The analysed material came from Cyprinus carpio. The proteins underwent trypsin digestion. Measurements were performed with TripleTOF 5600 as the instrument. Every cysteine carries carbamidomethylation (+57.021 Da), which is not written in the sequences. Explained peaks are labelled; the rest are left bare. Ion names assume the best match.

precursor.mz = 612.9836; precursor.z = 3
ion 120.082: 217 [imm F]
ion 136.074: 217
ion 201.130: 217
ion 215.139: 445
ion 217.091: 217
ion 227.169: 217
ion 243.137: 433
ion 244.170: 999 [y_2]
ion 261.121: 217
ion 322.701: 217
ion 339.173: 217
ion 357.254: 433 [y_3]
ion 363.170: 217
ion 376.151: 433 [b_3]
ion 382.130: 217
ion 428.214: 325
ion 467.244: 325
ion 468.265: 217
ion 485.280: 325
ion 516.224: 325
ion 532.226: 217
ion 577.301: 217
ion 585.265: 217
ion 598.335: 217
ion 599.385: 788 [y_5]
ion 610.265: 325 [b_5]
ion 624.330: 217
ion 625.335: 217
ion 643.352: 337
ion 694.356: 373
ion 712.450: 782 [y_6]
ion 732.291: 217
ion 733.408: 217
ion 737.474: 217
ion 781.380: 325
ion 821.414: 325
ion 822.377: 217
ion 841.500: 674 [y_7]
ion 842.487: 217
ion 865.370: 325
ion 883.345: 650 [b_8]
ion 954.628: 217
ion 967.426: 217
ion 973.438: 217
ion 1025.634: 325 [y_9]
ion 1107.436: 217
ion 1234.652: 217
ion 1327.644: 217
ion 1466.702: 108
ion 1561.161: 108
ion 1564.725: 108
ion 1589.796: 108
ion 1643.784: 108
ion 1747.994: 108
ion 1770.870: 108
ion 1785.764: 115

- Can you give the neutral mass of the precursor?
  The expression (m/z − 1.00728) × 3 evaluates to 1835.929 Da.

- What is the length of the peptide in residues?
  A total of 16 residues.

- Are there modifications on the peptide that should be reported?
  Yes, this peptide carries oxidation on M3.

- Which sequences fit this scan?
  {"DLM[Oxidation]FSDSAIELIELPK": "firm, 99%"}